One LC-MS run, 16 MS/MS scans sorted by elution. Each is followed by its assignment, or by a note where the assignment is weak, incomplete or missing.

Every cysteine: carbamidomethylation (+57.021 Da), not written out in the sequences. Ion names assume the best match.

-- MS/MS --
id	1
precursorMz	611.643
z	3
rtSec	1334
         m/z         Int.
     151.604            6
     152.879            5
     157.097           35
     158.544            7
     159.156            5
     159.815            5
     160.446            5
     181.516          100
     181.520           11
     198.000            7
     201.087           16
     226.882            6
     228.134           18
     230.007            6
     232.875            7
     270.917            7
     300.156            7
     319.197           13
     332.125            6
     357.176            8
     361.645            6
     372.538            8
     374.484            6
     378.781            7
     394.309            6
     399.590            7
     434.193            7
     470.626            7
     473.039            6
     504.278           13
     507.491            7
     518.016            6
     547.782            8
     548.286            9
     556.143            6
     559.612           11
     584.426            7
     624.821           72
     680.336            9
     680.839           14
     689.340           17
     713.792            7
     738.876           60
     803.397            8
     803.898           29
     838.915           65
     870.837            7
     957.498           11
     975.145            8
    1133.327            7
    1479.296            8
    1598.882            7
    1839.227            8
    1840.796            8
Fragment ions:
b2: 157.097
int(AE): 201.087
b3: 228.134
int(VAE): 300.156
y3: 319.197
b4: 357.176
y5: 504.278
y11 2+: 547.782
y11 2+ isotope: 548.286
y17 3+: 559.612
y13 2+: 624.821
y14-H2O 2+: 680.336
y14-H2O 2+ isotope: 680.839
y14 2+: 689.340
y15 2+: 738.876
y16 2+: 803.397
y17 2+: 838.915
y10: 957.498
Sequence: GVAEVEPGHGGPLEGQTAK
Match probability: 99%
Mods: none
Molecular formula: C78H125N23O28
Share of listed intensity explained: 52%
Organism: Chlamydomonas reinhardtii
Order taken from the database: G1-V2, P7-G8, G10-E14, G15-Q16, T17-K19

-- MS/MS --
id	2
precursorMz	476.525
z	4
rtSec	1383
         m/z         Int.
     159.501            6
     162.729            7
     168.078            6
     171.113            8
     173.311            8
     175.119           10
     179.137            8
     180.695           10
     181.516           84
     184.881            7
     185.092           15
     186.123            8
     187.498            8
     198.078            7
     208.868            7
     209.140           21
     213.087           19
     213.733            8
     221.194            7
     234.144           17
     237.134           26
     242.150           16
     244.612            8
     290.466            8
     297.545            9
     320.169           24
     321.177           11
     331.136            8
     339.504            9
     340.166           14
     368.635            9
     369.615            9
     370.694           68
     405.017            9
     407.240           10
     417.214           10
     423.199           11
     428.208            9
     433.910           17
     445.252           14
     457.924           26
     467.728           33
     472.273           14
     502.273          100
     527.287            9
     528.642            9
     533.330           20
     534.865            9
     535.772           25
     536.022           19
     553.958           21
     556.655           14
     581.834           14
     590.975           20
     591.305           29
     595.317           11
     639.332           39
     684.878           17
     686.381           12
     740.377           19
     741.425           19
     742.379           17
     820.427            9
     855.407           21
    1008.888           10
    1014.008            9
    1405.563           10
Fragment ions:
a2: 209.140
y2: 234.144
b2: 237.134
y3: 321.177
b4: 407.240
b12 3+: 433.910
y5: 533.330
b11 2+: 581.834
y13 2+: 684.878
y7: 741.425
Sequence: HVLGKGETLVQHAVISSK
Match probability: 90%
Mods: none
Molecular formula: C84H143N25O25
Share of listed intensity explained: 15%
Organism: Chlamydomonas reinhardtii
Order taken from the database: H1-V2, L3-G4, G6-Q11, V14-I15, S17-K18

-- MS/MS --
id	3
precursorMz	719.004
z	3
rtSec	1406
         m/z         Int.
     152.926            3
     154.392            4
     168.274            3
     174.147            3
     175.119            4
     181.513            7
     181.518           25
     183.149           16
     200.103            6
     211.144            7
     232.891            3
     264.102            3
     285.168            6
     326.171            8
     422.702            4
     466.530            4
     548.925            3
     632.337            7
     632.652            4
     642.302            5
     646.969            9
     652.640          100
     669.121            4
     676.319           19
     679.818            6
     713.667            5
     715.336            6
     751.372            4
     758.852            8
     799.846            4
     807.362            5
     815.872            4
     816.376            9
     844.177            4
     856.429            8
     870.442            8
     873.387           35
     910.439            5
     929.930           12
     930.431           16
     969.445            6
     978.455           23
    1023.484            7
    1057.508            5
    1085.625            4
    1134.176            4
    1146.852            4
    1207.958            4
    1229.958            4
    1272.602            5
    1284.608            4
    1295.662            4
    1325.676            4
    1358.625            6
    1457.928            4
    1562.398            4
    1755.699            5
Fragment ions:
y1: 175.119
b3: 200.103
int(PLD): 326.171
y6: 632.337
y19 3+: 652.640
y20 3+: 676.319
y13 2+: 679.818
y14 2+: 715.336
y15 2+: 758.852
y16-NH3 2+: 807.362
y16 2+: 815.872
y8: 856.429
y17 2+: 873.387
y18 2+: 929.930
y18 2+ isotope: 930.431
y19-H2O 2+: 969.445
y19 2+: 978.455
y13: 1358.625
Sequence: AGAPLDNSASQSAEHSASIADR
Match probability: 90%
Mods: none
Molecular formula: C86H139N29O36
Share of listed intensity explained: 57%
Organism: Chlamydomonas reinhardtii
Order taken from the database: A1-G2, S10-E14, H15-S16, A17-D21

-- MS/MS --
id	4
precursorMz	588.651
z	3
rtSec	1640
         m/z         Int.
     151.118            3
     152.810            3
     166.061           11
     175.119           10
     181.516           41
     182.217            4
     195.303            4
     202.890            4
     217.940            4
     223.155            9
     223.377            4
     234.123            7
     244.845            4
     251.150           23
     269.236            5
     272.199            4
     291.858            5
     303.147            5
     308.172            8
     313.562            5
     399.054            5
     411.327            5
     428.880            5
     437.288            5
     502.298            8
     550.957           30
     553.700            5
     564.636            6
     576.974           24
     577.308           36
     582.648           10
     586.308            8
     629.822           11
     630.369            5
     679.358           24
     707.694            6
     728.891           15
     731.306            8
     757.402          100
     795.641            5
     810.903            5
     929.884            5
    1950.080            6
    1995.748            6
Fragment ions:
y1: 175.119
a2: 223.155
b2: 251.150
b3: 308.172
y15 3+: 550.957
y10-H2O 2+: 577.308
precursor-H2O 3+: 582.648
y10 2+: 586.308
y11 2+: 629.822
y5: 630.369
y12 2+: 679.358
y13 2+: 728.891
y14 2+: 757.402
Sequence: LHGVVSPETVDEVARR
Match probability: 90%
Mods: none
Molecular formula: C75H126N24O25
Share of listed intensity explained: 57%
Organism: Chlamydomonas reinhardtii
Order taken from the database: P7-D11, E12-R15

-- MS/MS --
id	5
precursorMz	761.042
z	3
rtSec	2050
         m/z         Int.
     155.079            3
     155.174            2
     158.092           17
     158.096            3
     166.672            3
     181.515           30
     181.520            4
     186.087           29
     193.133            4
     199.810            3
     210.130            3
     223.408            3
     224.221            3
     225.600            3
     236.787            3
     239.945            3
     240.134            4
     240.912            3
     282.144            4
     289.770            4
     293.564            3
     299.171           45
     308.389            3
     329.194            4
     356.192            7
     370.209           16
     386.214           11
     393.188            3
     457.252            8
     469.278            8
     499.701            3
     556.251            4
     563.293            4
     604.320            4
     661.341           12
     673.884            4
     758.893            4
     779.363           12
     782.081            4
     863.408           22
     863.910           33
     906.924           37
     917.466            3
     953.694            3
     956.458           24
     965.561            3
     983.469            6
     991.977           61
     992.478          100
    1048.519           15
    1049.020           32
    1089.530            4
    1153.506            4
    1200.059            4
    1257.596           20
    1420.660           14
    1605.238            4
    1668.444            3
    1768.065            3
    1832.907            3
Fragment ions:
a2: 158.092
b2: 186.087
b3-NH3: 282.144
b3: 299.171
y3: 329.194
b4: 370.209
y4: 386.214
int(SPAH): 393.188
y5: 457.252
b5: 469.278
y6: 604.320
y7: 661.341
y15 2+: 779.363
y17 2+: 863.408
y17 2+ isotope: 863.910
y18 2+: 906.924
y9: 917.466
y19 2+: 956.458
y20-NH3 2+: 983.469
y20 2+: 991.977
y20 2+ isotope: 992.478
y21 2+: 1048.519
y21 2+ isotope: 1049.020
y13: 1257.596
y14: 1420.660
Sequence: NAIAVSPAHYGGPEQQGFAGPGR
Match probability: 99%
Mods: none
Molecular formula: C100H149N31O31
Share of listed intensity explained: 79%
Organism: Chlamydomonas reinhardtii
Order taken from the database: N1-A2, P7-A8, G11-E14, P21-R23

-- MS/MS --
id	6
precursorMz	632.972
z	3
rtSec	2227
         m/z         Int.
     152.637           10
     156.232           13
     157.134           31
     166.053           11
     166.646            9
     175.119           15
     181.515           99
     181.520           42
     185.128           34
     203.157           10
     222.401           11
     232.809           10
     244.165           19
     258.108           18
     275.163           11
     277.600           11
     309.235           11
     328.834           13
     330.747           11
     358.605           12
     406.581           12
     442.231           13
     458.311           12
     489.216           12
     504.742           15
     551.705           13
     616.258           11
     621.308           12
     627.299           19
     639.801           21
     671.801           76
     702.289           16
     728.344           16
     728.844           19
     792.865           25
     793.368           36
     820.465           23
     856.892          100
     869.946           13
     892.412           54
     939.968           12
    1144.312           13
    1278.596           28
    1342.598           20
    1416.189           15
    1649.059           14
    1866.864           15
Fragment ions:
a2: 157.134
y1: 175.119
b2: 185.128
int(GAE): 258.108
b5: 442.231
precursor-NH3 3+: 627.299
y11-CH4SO 2+: 639.801
y11 2+: 671.801
y12 2+: 728.344
y12 2+ isotope: 728.844
y13 2+: 792.865
y13 2+ isotope: 793.368
y15 2+: 856.892
y16 2+: 892.412
y11-CH4SO: 1278.596
y11: 1342.598
Sequence: IAGAELPDM[+15.9949]TEDKTYAR
Match probability: 90%
Mods: oxidation on M9
Molecular formula: C80H129N21O30S
Share of listed intensity explained: 51%
Organism: Chlamydomonas reinhardtii
Order taken from the database: G3-A4, P7-A16

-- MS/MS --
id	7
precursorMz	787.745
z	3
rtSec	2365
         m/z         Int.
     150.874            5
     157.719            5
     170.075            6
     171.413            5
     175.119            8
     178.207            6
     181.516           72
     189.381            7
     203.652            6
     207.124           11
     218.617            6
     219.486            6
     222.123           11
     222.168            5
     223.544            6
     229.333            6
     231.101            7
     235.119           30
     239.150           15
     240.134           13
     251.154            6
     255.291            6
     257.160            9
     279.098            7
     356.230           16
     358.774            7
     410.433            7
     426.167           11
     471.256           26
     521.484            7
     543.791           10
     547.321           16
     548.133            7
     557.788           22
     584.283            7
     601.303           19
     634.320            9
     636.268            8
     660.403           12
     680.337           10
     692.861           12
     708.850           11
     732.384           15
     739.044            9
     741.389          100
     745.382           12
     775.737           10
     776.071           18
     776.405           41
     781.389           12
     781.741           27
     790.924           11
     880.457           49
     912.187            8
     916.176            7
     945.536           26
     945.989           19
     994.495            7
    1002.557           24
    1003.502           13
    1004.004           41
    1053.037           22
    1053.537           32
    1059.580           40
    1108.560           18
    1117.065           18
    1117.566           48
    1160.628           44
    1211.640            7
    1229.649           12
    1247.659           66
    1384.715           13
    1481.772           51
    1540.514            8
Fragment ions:
y1: 175.119
int(PH-CO): 207.124
int(PH): 235.119
b2-H2O: 239.150
b2-NH3: 240.134
b2: 257.160
int(DY): 279.098
b3: 356.230
int(DYF): 426.167
b4: 471.256
y5: 547.321
b9 2+: 557.788
b10 2+: 601.303
b5: 634.320
y6: 660.403
b12 2+: 680.337
y14 2+: 692.861
b13 2+: 708.850
y15-H2O 2+: 732.384
y15 2+: 741.389
b6: 781.389
precursor-H2O 3+: 781.741
y16 2+: 790.924
b7: 880.457
y9: 945.536
y18 2+: 945.989
y19-H2O 2+: 994.495
y10: 1002.557
y19 2+: 1003.502
y20 2+: 1053.037
y20 2+ isotope: 1053.537
y11: 1059.580
y21-NH3 2+: 1108.560
y21 2+: 1117.065
y12: 1160.628
y13-H2O: 1229.649
y13: 1247.659
y14: 1384.715
y15: 1481.772
Sequence: KQVDYFVPHSTGGPSTLSLTAR
Match probability: 99%
Mods: none
Molecular formula: C105H165N29O33
Share of listed intensity explained: 67%
Organism: Chlamydomonas reinhardtii
Order taken from the database: P14-T16, S18-A21

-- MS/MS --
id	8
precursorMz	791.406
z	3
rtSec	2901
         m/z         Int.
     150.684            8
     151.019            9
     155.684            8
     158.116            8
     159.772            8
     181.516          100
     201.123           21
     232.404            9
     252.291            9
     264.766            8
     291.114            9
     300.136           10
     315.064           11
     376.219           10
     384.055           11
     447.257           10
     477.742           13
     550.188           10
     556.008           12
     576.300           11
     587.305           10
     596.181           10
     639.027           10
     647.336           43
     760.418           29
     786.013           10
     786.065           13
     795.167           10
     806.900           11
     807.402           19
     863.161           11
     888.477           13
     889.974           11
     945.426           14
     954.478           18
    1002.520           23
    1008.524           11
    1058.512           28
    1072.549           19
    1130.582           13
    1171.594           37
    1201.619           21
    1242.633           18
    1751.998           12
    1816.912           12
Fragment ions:
a2: 201.123
y4: 376.219
y5: 447.257
y6: 576.300
y7: 647.336
y8: 760.418
b14 2+: 806.900
b14 2+ isotope: 807.402
y9: 888.477
b8: 945.426
b17-H2O 2+: 954.478
y10: 1002.520
b9: 1058.512
y20 2+: 1072.549
y11: 1130.582
b10: 1171.594
y12: 1201.619
b11: 1242.633
Sequence: DLESTRDQLLAQNQLAEASAAK
Match probability: 99%
Mods: none
Molecular formula: C98H166N30O38
Share of listed intensity explained: 50%
Organism: Chlamydomonas reinhardtii
Order taken from the database: D1-L2, E3-Q8, S19-K22

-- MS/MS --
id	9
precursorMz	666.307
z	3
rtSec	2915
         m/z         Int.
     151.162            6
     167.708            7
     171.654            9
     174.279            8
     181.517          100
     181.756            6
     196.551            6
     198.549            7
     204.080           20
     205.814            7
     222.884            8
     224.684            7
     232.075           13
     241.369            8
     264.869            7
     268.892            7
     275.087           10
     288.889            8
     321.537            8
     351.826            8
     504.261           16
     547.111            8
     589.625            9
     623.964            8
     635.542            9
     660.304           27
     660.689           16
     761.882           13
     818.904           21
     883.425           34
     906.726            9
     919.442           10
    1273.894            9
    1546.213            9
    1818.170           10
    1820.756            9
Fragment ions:
a2: 204.080
b2: 232.075
y8 2+: 504.261
precursor-H2O 3+: 660.304
y12 2+: 761.882
y13 2+: 818.904
y14 2+: 883.425
Sequence: CAENCELIREEVEAFK
Match probability: 90%
Mods: only the fixed ones
Molecular formula: C83H133N23O30S2
Share of listed intensity explained: 30%
Organism: Chlamydomonas reinhardtii
Order taken from the database: C1-A2, C5-I8, R9-K16

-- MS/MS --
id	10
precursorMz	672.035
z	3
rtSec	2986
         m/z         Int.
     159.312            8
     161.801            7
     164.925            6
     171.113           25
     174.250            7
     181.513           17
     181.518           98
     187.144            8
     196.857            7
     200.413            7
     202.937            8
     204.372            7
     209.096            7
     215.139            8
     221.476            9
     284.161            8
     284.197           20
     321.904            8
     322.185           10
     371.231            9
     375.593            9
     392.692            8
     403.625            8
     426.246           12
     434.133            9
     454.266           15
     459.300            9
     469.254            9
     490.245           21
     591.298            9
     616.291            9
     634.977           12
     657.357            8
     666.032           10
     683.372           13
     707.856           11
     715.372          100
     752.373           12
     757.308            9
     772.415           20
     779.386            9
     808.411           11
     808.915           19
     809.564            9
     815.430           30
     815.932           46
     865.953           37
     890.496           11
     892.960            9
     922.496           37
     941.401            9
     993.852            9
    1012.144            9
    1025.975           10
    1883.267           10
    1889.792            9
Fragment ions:
b2: 171.113
b3: 284.197
y4-CH4SO: 426.246
b5-H2O: 454.266
y4: 490.245
precursor-H2O 3+: 666.032
y12-CH4SO 2+: 683.372
y12 2+: 715.372
y14 2+: 815.430
y14 2+ isotope: 815.932
y15 2+: 865.953
y16-CH4SO 2+: 890.496
y16 2+: 922.496
Sequence: AVLTSLPLVQDLHHPAM[+15.9949]R
Match probability: 90%
Mods: oxidation on M17
Molecular formula: C89H148N26O25S
Share of listed intensity explained: 43%
Order taken from the database: A1-V2, S5-L6, P7-H14, P15-R18

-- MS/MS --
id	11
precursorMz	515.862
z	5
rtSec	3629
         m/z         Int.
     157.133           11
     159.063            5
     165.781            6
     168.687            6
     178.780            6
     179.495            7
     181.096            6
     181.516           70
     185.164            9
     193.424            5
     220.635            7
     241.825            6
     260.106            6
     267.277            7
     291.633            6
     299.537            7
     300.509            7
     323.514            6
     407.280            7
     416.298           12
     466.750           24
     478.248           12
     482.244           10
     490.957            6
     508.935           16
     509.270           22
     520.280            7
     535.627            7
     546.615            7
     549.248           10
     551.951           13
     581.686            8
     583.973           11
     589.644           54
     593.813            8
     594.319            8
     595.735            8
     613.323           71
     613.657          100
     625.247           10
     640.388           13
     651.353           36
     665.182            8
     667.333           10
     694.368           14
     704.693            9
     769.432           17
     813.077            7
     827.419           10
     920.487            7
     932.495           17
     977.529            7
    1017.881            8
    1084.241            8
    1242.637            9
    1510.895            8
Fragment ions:
y3: 416.298
y7 2+: 466.750
y12 3+: 508.935
y12 3+ isotope: 509.270
y13 3+: 551.951
y14 3+: 589.644
y15 3+: 613.323
y15 3+ isotope: 613.657
b5: 625.247
y5: 640.388
y11 2+: 694.368
y6: 769.432
y13 2+: 827.419
y7: 932.495
Sequence: VAMYCIALEHLDQVYESHIKR
Match probability: 99%
Mods: only the fixed ones
Molecular formula: C114H179N31O33S2
Share of listed intensity explained: 49%
Organism: Chlamydomonas reinhardtii
Order taken from the database: V1-C5, L11-V14, S17-H18, I19-R21

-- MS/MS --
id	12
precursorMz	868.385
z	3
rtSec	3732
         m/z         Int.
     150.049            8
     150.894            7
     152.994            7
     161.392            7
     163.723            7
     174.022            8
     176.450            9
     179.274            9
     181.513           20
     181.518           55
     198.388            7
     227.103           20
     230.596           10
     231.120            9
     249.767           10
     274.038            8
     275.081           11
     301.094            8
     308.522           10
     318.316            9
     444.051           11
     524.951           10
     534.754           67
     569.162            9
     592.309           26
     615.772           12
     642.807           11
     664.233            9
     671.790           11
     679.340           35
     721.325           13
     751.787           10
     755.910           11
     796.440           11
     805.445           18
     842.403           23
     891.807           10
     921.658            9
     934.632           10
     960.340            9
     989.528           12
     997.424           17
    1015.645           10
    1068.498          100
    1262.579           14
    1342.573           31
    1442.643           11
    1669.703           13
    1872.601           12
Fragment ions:
int(PE): 227.103
int(GGC): 275.081
y9 2+: 534.754
y5: 592.309
y12 2+: 671.790
y6: 679.340
y13 2+: 721.325
y7: 842.403
b9-H2O: 997.424
y9: 1068.498
y12: 1342.573
Sequence: SNTATEYTFFVGGCPEYSPYGQK
Match probability: 90%
Mods: only the fixed ones
Molecular formula: C117H163N27O39S
Share of listed intensity explained: 45%
Organism: Chlamydomonas reinhardtii
Order taken from the database: S1-F10, G12-C14, P15-E16, P19-K23

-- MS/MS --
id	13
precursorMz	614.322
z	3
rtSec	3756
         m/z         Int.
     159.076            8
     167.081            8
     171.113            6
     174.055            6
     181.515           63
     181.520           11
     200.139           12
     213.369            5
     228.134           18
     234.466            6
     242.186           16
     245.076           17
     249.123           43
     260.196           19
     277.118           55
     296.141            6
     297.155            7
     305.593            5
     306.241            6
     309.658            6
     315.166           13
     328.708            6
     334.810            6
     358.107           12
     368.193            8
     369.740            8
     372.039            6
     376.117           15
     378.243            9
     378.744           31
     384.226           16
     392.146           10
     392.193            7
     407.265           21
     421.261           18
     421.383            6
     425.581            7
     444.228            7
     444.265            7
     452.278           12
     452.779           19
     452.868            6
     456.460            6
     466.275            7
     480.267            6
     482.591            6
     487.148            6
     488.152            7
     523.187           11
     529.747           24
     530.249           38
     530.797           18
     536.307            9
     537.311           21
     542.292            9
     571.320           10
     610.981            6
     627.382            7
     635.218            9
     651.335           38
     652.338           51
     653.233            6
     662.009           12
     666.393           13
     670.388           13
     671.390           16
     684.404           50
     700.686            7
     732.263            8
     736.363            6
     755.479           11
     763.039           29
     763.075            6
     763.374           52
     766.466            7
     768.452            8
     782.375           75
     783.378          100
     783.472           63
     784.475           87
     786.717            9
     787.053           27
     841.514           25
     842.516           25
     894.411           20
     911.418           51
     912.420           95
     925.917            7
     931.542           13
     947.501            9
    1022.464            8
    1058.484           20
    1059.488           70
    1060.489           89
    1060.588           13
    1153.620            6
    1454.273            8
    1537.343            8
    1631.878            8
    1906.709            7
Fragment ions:
int(AGV): 228.134
b2: 242.186
y2: 260.196
int(NLS-H2O): 297.155
int(NLS): 315.166
int(EMD-H2O): 358.107
int(EMD): 376.117
int(DEF): 392.146
y3: 407.265
int(FEMD): 523.187
y8 2+: 529.747
y4: 536.307
b6: 627.382
y5: 651.335
b7-H2O: 666.393
b7: 684.404
a8: 755.479
y6: 782.375
b8: 783.472
y7: 911.418
y8: 1058.484
Sequence: LKNLSAGVFEMDEFIK
Match probability: 99%
Mods: none
Molecular formula: C84H133N19O25S
Share of listed intensity explained: 26%
Organism: Chlamydomonas reinhardtii
Order taken from the database: L1-K2, N3-A6, I15-K16

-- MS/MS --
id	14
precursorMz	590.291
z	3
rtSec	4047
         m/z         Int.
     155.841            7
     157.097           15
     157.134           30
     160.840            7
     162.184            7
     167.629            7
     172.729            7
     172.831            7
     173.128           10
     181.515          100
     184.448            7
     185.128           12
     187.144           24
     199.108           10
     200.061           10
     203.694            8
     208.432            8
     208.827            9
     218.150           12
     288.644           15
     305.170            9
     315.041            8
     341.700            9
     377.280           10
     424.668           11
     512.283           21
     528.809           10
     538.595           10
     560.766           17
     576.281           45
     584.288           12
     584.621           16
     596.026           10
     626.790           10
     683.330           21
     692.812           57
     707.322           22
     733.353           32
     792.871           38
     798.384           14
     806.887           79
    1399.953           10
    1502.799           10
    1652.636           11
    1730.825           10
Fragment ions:
b2: 157.097
y5 2+: 288.644
y5-CH4SO: 512.283
y9 2+: 560.766
y5: 576.281
precursor-H2O 3+: 584.288
precursor-NH3 3+: 584.621
y6: 707.322
y12 2+: 733.353
y13 2+: 806.887
Sequence: GVFTLMHYLMPM[+15.9949]QGK
Match probability: 90%
Mods: oxidation on M12
Molecular formula: C80H125N19O20S3
Share of listed intensity explained: 34%
Organism: Chlamydomonas reinhardtii
Order taken from the database: G1-V2, T4-M6, H7-L9, P11-K15

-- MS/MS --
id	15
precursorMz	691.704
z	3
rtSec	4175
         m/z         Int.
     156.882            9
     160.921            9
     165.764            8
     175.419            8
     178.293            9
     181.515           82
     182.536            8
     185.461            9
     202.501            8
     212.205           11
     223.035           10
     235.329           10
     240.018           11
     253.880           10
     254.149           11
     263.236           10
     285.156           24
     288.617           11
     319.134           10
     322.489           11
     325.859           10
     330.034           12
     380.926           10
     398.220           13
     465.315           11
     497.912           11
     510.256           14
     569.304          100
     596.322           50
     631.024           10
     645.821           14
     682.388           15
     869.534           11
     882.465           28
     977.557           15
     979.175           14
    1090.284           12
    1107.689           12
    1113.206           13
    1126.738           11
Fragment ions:
y5 2+: 285.156
int(PPLSD): 510.256
y5: 569.304
y11 2+: 596.322
y6: 682.388
b9: 882.465
Sequence: GGENALQVLPPLSDIPPEAR
Match probability: 60%
Other possibilities: something unlisted (40%)

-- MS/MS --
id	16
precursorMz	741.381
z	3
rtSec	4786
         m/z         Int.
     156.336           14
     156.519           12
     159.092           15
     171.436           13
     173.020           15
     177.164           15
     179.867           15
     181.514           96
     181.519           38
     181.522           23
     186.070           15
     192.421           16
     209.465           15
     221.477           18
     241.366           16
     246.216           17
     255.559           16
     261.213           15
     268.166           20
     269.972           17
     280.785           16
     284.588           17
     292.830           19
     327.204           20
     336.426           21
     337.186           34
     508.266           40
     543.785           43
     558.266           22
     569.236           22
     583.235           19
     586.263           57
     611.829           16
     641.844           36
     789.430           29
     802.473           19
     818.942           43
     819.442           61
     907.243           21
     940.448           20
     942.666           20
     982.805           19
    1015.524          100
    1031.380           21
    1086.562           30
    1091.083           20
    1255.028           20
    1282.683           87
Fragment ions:
imm W: 159.092
int(VPA): 268.166
y8 2+: 508.266
y9 2+: 543.785
a5: 558.266
b5-NH3: 569.236
b5: 586.263
y11 2+: 641.844
y6: 789.430
y15 2+: 818.942
y15 2+ isotope: 819.442
b9: 940.448
y8: 1015.524
y9: 1086.562
y11: 1282.683
Sequence: GEWNVPASVPVAPECLDLLR
Match probability: 90%
Mods: only the fixed ones
Molecular formula: C99H156N26O30S
Share of listed intensity explained: 48%
Organism: Chlamydomonas reinhardtii
Order taken from the database: G1-V5, P6-V9, P10-V11, P13-E14, C15-R20

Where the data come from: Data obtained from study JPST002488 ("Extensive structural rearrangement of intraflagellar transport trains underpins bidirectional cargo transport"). The sample was taken from Chlamydomonas reinhardtii. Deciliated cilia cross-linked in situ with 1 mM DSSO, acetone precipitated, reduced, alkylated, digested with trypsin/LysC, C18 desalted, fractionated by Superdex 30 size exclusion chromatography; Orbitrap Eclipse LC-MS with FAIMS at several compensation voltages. Experimental condition: strain: CC-4422 (dhc1b-3, mt+); genotype: dhc1b-3 temperature-sensitive dynein-2 heavy chain mutant; material: cilia; treatment: 34 °C for 10 hours, in situ DSSO cross-linking; medium: Tris-acetate-phosphate (TAP); extract: DSSO cross-linked peptides, size exclusion chromatography fraction; fraction: SEC C4. Cleaved with trypsin. Instrument of acquisition: Orbitrap Eclipse.